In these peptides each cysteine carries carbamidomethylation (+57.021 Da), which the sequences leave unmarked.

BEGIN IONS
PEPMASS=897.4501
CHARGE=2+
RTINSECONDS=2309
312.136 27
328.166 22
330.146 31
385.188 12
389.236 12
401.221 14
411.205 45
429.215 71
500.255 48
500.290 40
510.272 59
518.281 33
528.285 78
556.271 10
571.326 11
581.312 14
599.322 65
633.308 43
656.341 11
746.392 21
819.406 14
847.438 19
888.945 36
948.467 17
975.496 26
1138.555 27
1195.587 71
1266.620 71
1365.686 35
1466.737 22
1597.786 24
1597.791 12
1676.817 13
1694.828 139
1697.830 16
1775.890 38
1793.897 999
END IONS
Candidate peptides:
#1 VPMTVAGYQTLDEELK (prob. 0.99)
Modified residues: none | Molecular formula: C79H128N18O27S | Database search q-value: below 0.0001 | Protein match: Transcription elongation factor GreA (greA, B8H1V7) | Position in protein: 4-19 | Measured neutral mass: 1792.886 Da | Residues whose order the peaks leave open: E14-K16
Explained peaks: prec = 1793.90, y15 = 1694.83, b5 = 528.29, y11 = 1266.62, y10 = 1195.59, b4 = 429.22, b6 = 599.32, b5-H2O = 510.27, internal PMTVA = 500.26, b4-H2O = 411.21, y5 = 633.31, a5 = 500.29, prec-NH3 2+ = 888.95, y12 = 1365.69, y4 = 518.28, internal PMT = 330.15, y9 = 1138.56, internal PMT-H2O = 312.14, y8 = 975.50, y14 = 1597.79, y13 = 1466.74, b3 = 328.17, y6 = 746.39, y7 = 847.44, b8 = 819.41, a4 = 401.22, b6-H2O = 581.31, y15-H2O = 1676.82, y3 = 389.24, a6 = 571.33, b7 = 656.34

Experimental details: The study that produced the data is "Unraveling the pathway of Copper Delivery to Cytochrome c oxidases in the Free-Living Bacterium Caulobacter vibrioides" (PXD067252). The sample under study is from Caulobacter vibrioides NA1000. Sample details: strain: NA1000; material: whole cells. Peptides were generated by digestion with trypsin. Instrument = timsTOF Pro.